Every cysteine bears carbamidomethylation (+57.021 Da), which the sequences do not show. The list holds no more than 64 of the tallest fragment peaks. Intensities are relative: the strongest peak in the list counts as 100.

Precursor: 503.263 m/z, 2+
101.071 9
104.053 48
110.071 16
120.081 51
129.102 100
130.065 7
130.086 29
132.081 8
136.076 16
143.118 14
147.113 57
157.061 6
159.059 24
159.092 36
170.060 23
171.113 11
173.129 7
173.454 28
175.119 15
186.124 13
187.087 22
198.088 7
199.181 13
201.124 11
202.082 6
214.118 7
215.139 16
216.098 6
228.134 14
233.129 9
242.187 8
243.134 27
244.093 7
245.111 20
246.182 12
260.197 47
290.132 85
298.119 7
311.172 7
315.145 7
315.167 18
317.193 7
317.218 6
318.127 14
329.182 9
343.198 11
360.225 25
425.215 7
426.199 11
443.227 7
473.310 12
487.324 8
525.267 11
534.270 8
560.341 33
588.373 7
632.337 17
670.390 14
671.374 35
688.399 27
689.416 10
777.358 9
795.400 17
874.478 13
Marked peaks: 147.11 = y1 +K, 246.18 = y2 +V, 360.23 = y3 +N, 473.31 = y4 +I, 560.34 = y5 +S, 688.40 = y6 +Q, 874.48 = y7 +W, 318.13 = b2 +MW, 129.10 = y1-H2O, 130.09 = y1-NH3, 343.20 = y3-NH3, 670.39 = y6-H2O, 671.37 = y6-NH3, 290.13 = a2, 311.17 = internal QSI-H2O, 315.17 = internal SIN, 329.18 = internal QSI, 443.23 = internal QSIN, 101.07 = Imm-Q, 104.05 = Imm-M, 159.09 = Imm-W
Best candidate: MWQSINVK
Match probability: 99%
Could also be: none close
Modified residues: none | Monoisotopic mass: 1004.5113 Da | Share of listed intensity explained: 50% | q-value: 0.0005 | Measured neutral mass: 1004.511 Da | Order not fixed by the main ion series: none

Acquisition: The sample under study is from Fusobacterium nucleatum subsp. nucleatum ATCC 23726. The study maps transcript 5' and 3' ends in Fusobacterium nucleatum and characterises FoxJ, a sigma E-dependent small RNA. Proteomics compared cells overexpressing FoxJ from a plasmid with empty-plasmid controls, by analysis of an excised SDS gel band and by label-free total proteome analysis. Digestion of the proteins employed trypsin. The mass spectrometer used was Orbitrap Fusion, with HCD as the fragmentation method.